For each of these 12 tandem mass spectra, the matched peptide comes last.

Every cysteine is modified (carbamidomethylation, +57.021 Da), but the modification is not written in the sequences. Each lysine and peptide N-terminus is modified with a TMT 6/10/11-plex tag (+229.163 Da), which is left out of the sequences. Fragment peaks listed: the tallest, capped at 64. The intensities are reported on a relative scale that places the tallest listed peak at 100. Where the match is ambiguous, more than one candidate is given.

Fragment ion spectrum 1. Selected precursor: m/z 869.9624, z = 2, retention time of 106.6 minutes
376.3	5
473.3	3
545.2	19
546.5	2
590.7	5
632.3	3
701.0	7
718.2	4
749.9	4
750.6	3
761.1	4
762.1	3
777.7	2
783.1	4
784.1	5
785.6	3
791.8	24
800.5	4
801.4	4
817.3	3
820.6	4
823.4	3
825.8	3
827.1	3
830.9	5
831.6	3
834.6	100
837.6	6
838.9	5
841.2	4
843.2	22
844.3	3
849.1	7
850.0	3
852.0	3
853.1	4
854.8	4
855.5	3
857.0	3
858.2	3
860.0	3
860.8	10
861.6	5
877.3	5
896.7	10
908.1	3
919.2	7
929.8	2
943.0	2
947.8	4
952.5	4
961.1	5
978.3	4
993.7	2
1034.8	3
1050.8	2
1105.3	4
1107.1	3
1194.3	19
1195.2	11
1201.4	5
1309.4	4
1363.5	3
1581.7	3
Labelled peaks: 831.6 (y8), 1194.3 (y11), 545.2 (b3), 632.3 (b4), 860.8 (parent-H2O 2+), 1195.2 (y11 isotope)
Possible sequences:
1) SIDSEFSNAIASIR [90%]
Mass error: +0.1 ppm | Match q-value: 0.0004 | Measured neutral mass: 1737.910 Da | Residues the ladder does not order: S1-D3, E5-F6, S7-R14

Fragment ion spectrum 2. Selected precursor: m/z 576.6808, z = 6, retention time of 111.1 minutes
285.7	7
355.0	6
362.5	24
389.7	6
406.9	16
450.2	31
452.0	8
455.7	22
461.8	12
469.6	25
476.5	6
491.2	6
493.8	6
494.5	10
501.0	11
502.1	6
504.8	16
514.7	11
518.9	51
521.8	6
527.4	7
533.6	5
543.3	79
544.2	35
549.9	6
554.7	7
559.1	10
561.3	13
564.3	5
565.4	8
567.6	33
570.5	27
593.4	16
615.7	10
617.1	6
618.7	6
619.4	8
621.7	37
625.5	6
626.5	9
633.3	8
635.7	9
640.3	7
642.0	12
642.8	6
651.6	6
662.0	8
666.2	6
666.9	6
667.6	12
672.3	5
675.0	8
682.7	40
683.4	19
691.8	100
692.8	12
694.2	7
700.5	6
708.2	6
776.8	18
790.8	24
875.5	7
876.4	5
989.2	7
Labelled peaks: 543.3 (y6 2+), 635.7 (y8 2+), 621.7 (y14 3+), 570.5 (b3), 406.9 (b5 2+), 691.8 (y16 3+ or b11 2+)
Possible sequences:
1) NLLEISGPETVPLPNVPSVALPSKPAK [90%]
Mass error: -0.2 ppm | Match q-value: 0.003 | Measured neutral mass: 3454.041 Da | Residues the ladder does not order: N1-L3, E4-I5, S6-L13, P14-V19, A20-L21, P22-K27

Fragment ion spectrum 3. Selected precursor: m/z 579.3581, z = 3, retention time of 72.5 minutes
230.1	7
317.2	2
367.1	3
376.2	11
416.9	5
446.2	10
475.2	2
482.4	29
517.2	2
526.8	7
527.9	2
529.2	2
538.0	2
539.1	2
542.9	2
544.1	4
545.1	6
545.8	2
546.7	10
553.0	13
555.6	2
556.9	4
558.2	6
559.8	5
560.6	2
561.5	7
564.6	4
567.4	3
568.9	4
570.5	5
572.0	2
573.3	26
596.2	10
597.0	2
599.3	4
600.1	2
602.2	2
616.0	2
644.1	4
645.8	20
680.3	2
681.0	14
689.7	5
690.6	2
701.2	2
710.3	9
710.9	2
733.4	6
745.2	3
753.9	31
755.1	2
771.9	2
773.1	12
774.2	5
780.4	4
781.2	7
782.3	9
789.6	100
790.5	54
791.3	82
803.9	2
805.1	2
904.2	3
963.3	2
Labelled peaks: 376.2 (y1), 733.4 (y2), 367.1 (y2 2+), 482.4 (y4 2+), 546.7 (y5 2+), 596.2 (y6 2+), 645.8 (y7 2+), 710.3 (y8 2+), 446.2 (b2), 545.1 (b3), 904.2 (b6), 681.0 (b8 2+), 517.2 (a3), 573.3 (parent-H2O 3+)
Possible sequences:
1) SEVVEMVKK [99%]
Mass error: +0.1 ppm | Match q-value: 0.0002 | Measured neutral mass: 1735.052 Da | Residues the ladder does not order: none

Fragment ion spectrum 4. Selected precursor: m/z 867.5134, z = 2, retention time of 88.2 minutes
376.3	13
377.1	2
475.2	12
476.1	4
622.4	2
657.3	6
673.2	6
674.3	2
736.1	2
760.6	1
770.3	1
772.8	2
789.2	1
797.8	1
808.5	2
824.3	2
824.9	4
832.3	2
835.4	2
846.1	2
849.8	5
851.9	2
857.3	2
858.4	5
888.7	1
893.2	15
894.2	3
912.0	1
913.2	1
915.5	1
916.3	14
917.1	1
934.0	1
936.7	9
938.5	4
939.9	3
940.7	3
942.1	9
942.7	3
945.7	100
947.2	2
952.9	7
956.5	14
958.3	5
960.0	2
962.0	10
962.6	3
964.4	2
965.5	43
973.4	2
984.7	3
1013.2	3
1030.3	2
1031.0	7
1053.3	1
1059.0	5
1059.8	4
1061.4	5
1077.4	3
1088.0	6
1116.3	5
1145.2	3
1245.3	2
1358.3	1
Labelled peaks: 376.3 (y1), 657.3 (y4), 857.3 (y6), 1061.4 (y8), 673.2 (b4), 964.4 (b7), 1077.4 (b8), 858.4 (parent-H2O 2+), 377.1 (y1 isotope), 674.3 (b4 isotope)
Possible sequences:
1) NLTDGFSLPALK [90%]
Mass error: -0.4 ppm | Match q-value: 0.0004 | Measured neutral mass: 1733.012 Da | Residues the ladder does not order: N1-D4, G5-F6, P9-L11

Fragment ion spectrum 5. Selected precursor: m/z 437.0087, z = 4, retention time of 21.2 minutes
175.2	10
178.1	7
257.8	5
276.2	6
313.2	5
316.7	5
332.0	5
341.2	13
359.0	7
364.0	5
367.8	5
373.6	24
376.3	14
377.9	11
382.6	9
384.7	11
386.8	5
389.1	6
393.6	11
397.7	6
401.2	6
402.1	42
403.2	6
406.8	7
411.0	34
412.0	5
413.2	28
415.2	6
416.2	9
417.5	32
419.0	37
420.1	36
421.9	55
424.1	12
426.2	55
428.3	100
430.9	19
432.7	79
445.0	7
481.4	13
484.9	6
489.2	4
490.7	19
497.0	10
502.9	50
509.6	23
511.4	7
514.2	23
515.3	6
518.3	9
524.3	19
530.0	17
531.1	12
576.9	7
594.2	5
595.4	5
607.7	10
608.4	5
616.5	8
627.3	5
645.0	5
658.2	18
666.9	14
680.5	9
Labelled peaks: 175.2 (y1), 276.2 (y2), 413.2 (y3), 514.2 (y4), 627.3 (y5), 489.2 (y9 2+), 421.9 (y11 3+), 680.5 (y12 2+), 384.7 (b4 2+), 511.4 (b7 2+), 616.5 (b9 2+), 666.9 (b10 2+), 432.7 (parent-H2O 4+), 515.3 (y4 isotope)
Possible sequences:
1) RPERPVGPLTHTR [99%]
Mass error: -0.1 ppm | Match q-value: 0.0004 | Measured neutral mass: 1744.006 Da | Residues the ladder does not order: E3-R4, P5-G7

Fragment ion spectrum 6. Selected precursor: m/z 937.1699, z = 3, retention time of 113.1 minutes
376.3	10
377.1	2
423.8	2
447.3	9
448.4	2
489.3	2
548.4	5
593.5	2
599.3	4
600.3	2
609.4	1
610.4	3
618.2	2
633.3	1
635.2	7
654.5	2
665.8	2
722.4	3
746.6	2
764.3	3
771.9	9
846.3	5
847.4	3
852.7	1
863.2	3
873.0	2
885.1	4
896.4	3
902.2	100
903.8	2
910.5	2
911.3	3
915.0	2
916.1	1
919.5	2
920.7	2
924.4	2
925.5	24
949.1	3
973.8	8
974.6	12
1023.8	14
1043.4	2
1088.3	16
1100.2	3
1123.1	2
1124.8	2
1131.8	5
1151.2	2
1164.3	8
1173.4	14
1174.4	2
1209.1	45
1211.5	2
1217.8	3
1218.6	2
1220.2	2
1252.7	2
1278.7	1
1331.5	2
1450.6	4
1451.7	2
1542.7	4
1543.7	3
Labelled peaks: 376.3 (y1), 447.3 (y2), 548.4 (y3), 635.2 (y4), 764.3 (y5), 665.8 (b11 2+), 722.4 (b12 2+), 1542.7 (b13), 771.9 (b13 2+), 973.8 (b16 2+), 1023.8 (b17 2+), 1088.3 (b18 2+), 1131.8 (b19 2+), 1173.4 (b20-H2O 2+), 1209.1 (b21-H2O 2+), 377.1 (y1 isotope), 448.4 (y2 isotope), 1543.7 (b13 isotope)
Possible sequences:
1) ATDADSNQNALLVYQIVESTAK [90%]
Mass error: -1.1 ppm | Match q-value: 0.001 | Measured neutral mass: 2808.488 Da | Residues the ladder does not order: A1-L11, Y14-I16

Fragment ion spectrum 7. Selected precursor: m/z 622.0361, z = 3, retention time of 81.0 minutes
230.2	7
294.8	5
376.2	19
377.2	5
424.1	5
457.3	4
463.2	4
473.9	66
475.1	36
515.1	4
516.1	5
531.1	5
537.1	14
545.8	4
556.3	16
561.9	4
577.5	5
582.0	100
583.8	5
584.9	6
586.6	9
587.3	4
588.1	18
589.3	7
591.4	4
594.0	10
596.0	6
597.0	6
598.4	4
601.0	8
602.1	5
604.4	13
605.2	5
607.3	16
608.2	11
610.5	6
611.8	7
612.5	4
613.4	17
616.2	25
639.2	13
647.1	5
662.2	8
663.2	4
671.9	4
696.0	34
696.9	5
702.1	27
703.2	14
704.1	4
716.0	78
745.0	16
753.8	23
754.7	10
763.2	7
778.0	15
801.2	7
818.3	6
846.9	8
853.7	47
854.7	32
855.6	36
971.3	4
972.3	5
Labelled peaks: 376.2 (y1), 582.0 (y8 2+), 639.2 (y9 2+), 696.0 (y10 2+), 753.8 (y11 2+), 473.9 (b2), 587.3 (b3), 702.1 (b4), 801.2 (b5), 971.3 (b7), 745.0 (b11 2+), 515.1 (y2-NH3), 662.2 (y3-NH3), 616.2 (parent-H2O 3+), 377.2 (y1 isotope), 663.2 (y3-NH3 isotope), 703.2 (b4 isotope)
Possible sequences:
1) EDLDVLGLTFRK [98%]
Mass error: -0.4 ppm | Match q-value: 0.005 | Measured neutral mass: 1863.086 Da | Residues the ladder does not order: L6-G7, L8-R11

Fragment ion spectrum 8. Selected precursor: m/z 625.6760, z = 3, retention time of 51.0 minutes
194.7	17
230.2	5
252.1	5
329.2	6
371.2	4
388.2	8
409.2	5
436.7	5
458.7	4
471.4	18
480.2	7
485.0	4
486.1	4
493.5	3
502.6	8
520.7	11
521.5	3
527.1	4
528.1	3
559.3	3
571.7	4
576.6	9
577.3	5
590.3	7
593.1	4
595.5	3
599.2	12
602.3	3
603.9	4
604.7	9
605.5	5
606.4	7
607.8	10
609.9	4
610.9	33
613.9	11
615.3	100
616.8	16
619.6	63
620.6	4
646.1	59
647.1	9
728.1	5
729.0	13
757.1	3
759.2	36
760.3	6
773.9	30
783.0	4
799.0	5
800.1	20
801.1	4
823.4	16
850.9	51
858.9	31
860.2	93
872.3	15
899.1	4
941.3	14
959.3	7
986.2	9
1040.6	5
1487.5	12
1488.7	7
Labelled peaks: 388.2 (y3), 194.7 (y3 2+), 252.1 (y4 2+), 409.2 (y7 2+), 458.7 (y8 2+), 615.3 (y11 2+), 773.9 (y14 2+), 646.1 (b4), 759.2 (b5), 872.3 (b6), 959.3 (b7), 480.2 (b7 2+), 1487.5 (b12), 850.9 (b14 2+), 485.0 (y4-H2O), 486.1 (y4-NH3), 728.1 (y6-H2O), 729.0 (y6-NH3), 800.1 (y7-NH3), 986.2 (y9-NH3), 941.3 (b7-H2O), 471.4 (b7-H2O 2+), 520.7 (b8-H2O 2+), 619.6 (parent-H2O 3+), 647.1 (b4 isotope), 760.3 (b5 isotope), 801.1 (y7-NH3 isotope)
Possible sequences:
1) VTTDIISVANEDGRR [99%]
Mass error: +0.1 ppm | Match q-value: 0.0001 | Measured neutral mass: 1874.006 Da | Residues the ladder does not order: T2-D4, A9-E11, G13-R14

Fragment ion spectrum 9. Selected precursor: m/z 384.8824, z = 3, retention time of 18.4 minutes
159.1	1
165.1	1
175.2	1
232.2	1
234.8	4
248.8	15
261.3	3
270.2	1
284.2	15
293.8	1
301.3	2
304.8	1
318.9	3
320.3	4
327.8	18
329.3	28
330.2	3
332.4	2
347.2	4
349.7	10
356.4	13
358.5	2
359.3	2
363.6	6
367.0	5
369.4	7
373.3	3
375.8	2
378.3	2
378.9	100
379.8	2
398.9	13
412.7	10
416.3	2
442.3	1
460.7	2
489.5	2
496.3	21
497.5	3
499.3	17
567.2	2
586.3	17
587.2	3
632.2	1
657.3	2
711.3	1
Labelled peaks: 329.3 (y3), 499.3 (y5), 586.3 (y6), 496.3 (b2), 248.8 (b2 2+), 567.2 (b3), 284.2 (b3 2+), 327.8 (b4 2+), 356.4 (b5 2+), 412.7 (b6 2+), 320.3 (y7-H2O 2+), 318.9 (b4-H2O 2+), 347.2 (b5-H2O 2+), 378.9 (parent-H2O 3+), 587.2 (y6 isotope)
Possible sequences:
1) EHASGLPGR [99%]
Mass error: +0.3 ppm | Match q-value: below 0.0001 | Measured neutral mass: 1151.625 Da | Residues the ladder does not order: E1-H2, P7-R9

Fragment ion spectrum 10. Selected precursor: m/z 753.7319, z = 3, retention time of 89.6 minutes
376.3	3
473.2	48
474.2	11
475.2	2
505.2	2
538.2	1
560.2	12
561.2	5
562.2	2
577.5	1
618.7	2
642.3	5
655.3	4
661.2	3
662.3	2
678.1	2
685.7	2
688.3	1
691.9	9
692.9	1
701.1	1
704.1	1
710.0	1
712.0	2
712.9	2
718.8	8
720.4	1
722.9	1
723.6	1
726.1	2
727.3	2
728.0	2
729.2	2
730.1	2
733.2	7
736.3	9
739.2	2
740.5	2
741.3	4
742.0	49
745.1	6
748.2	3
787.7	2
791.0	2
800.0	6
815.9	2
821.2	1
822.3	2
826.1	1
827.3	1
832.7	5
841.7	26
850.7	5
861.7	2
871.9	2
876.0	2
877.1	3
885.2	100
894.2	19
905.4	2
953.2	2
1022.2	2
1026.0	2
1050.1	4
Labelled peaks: 376.3 (y1), 473.2 (y2), 560.2 (y3), 661.2 (y4), 642.3 (b9 2+), 691.9 (b10 2+), 800.0 (b12 2+), 894.2 (b14 2+), 791.0 (b12-H2O 2+), 885.2 (b14-H2O 2+), 474.2 (y2 isotope), 561.2 (y3 isotope)
Possible sequences:
1) DVYTIFDAEVESTSPK [90%]
Mass error: +0.7 ppm | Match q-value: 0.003 | Measured neutral mass: 2258.174 Da | Residues the ladder does not order: D1-E9, E11-S12

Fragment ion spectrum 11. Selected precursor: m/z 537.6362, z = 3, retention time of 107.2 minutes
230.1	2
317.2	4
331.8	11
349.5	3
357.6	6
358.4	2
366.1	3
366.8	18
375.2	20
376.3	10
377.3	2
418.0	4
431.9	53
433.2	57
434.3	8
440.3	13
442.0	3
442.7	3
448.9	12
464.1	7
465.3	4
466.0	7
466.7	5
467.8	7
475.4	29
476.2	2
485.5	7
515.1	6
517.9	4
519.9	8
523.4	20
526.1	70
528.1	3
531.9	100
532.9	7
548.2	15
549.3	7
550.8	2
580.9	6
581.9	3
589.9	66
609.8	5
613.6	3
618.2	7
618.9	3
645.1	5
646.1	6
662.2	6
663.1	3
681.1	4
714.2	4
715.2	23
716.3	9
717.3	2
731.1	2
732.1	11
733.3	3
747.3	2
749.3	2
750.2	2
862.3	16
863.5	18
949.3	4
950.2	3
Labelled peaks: 376.3 (y1), 433.2 (y2), 548.2 (y3), 662.2 (y4), 331.8 (y4 2+), 749.3 (y5), 375.2 (y5 2+), 448.9 (y6 2+), 715.2 (b4), 862.3 (b5), 431.9 (b5 2+), 475.4 (b6 2+), 589.9 (b8 2+), 523.4 (b7-H2O 2+), 377.3 (y1 isotope), 434.3 (y2 isotope), 549.3 (y3 isotope), 663.1 (y4 isotope), 716.3 (b4 isotope)
Possible sequences:
1) WVSIFSNDGK [99%]
Mass error: -0.1 ppm | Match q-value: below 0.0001 | Measured neutral mass: 1609.887 Da | Residues the ladder does not order: W1-I4

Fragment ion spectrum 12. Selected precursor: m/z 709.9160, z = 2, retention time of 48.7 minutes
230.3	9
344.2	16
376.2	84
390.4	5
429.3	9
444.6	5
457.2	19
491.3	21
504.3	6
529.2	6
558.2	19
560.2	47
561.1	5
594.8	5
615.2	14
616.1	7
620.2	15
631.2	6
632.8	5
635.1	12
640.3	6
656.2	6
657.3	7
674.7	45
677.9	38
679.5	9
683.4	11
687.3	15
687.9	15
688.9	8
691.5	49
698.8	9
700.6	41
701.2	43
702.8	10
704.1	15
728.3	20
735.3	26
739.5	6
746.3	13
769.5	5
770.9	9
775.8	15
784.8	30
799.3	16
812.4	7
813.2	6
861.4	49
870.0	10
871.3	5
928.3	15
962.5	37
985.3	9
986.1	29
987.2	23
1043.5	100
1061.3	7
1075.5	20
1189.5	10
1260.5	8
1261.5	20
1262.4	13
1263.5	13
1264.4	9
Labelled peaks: 376.2 (y1), 491.3 (y2), 620.2 (y3), 691.5 (y4), 861.4 (y6), 962.5 (y7), 1075.5 (y8), 344.2 (b1), 457.2 (b2), 558.2 (b3), 615.2 (b4), 728.3 (b5), 799.3 (b6), 928.3 (b7), 1043.5 (b8), 429.3 (a2), 701.2 (parent-H2O 2+), 616.1 (b4 isotope)
Possible sequences:
1) NLTGLAEDK [99%]
Mass error: -0.6 ppm | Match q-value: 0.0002 | Measured neutral mass: 1417.817 Da | Residues the ladder does not order: none

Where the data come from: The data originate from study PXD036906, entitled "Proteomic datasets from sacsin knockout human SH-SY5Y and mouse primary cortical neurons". Sample source (organism): Mus musculus. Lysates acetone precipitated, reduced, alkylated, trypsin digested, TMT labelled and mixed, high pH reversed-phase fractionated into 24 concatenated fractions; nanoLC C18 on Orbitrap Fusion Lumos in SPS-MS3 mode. The digest was prepared with trypsin. Fragment ions were generated by CID. MS2 resolution: low (0.5 m/z tolerance).